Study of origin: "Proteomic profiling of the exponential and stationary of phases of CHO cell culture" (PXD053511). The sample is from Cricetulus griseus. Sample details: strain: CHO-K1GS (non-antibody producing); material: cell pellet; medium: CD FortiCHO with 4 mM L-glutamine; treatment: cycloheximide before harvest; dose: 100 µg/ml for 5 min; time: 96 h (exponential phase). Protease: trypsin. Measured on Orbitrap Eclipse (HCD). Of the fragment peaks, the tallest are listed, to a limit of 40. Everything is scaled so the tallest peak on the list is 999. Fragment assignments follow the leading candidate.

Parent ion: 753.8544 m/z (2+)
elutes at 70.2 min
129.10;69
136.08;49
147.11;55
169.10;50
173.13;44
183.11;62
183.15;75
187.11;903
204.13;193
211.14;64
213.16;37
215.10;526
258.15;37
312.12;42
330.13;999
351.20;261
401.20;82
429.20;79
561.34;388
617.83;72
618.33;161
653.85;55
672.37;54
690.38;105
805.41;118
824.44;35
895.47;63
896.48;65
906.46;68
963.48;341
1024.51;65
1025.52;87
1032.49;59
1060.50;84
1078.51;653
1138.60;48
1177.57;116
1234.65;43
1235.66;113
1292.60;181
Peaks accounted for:
- 147.11: y1
- 204.13: y2
- 351.20: y3
- 561.34: y5
- 690.38: y6
- 805.41: y7
- 906.46: y8
- 963.48: y9
- 1078.51: y10
- 1177.57: y11
- 1292.60: y12
- 215.10: b2
- 330.13: b3
- 429.20: b4
- 129.10: y1-H2O
- 672.37: y6-H2O
- 1060.50: y10-H2O
- 312.12: b3-H2O
- 187.11: a2
- 401.20: a4
- 183.15: int PI-CO
- 211.14: int PI
Peptide candidates: {"DVDVDGTDEPIFGK": "99%"}
Chemical formula: C65H99N15O26; Monoisotopic mass: 1505.6886 Da; Mass error: +3.8 ppm; Share of listed intensity explained: 83%; Cleavages seen: 11 of 13; Residues the ladder does not order: D1-V2, P10-I11